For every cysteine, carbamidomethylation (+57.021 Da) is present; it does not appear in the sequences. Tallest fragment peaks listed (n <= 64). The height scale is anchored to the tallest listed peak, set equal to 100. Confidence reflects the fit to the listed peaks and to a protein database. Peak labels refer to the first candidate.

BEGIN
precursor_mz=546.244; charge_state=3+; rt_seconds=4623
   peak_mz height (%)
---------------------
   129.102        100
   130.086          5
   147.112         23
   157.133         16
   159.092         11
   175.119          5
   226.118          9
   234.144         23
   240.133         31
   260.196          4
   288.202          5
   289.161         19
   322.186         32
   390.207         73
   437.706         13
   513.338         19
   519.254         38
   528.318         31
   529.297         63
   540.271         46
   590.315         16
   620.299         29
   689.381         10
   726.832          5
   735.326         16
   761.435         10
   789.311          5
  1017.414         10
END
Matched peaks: 175.119 -> y1 +R, 289.161 -> y3 +GG, 390.207 -> y4 +T, 519.254 -> y5 +E, 620.299 -> y6 +T, 735.326 -> y7 +D, 1017.414 -> b8, 159.092 -> Imm-W
Best candidate: LDERDSWDTETGGR
Match confidence: good, 90%
Molecular formula: C66H101N21O28; Calculated mass: 1635.7125 Da; Intensity explained: 30%; Bond coverage: 6 of 13; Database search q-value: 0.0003; Source protein: Probable M18 family aminopeptidase 2 (apeB, Q88M44)

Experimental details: The sample originates from Pseudomonas putida KT2440. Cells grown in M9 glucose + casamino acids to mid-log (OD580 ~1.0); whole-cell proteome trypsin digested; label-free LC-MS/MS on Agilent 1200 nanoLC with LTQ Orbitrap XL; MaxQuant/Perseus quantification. Conditions of this sample: strain: PaW85 (KT2440 isogenic); material: whole cells; genotype: rluA deletion; medium: M9 glucose + casamino acids; time: mid-log phase. Digested with trypsin. The data come from LTQ Orbitrap XL.